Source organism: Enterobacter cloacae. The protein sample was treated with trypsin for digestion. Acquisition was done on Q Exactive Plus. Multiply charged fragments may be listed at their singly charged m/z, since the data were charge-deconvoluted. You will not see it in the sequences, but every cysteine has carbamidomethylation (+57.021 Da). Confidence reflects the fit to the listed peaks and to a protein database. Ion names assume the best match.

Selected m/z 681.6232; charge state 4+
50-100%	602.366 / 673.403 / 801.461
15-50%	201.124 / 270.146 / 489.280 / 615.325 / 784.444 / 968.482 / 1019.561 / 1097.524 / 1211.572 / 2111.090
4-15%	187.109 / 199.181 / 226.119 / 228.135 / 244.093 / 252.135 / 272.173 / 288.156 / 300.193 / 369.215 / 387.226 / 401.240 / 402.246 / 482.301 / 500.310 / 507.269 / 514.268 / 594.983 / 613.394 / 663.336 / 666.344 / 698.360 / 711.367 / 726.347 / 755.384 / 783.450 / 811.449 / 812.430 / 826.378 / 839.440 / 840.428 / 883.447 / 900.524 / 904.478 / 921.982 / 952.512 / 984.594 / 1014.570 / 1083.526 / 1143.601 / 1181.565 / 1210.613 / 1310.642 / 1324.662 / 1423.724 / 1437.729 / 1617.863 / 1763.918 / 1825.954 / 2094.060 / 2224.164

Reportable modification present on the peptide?
No, none.

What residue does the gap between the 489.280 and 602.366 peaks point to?
Difference 113.086, in line with leucine or isoleucine (L/I) (residue mass 113.084).

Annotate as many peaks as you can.
y3 +NLR (402.246) | y4 +S (489.280) | y5 +L (602.366) | y6 +A (673.403) | y7 +Q (801.461) | y8 +V (900.524) | y9 +N (1014.570) | y19 (2111.090) | y20 +I (2224.164) | b2 +VT (201.124) | b3 +S (288.156) | b4 +V (387.226) | b5 +L (500.310) | b6 +I (613.394) | b10 (984.594) | y7-H2O (783.450) | y19-NH3 (2094.060) | b3-H2O (270.146) | b4-H2O (369.215) | b5-H2O (482.301) | int SV (187.109) | int VQ (228.135) | int EN (244.093) | int SVL (300.193) | int TSVL (401.240)

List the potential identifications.
- VTSVLIGASRPEQLEENVQALSNLR (0.99)

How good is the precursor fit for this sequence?
Theory gives m/z 681.6226; the error is then +0.9 ppm.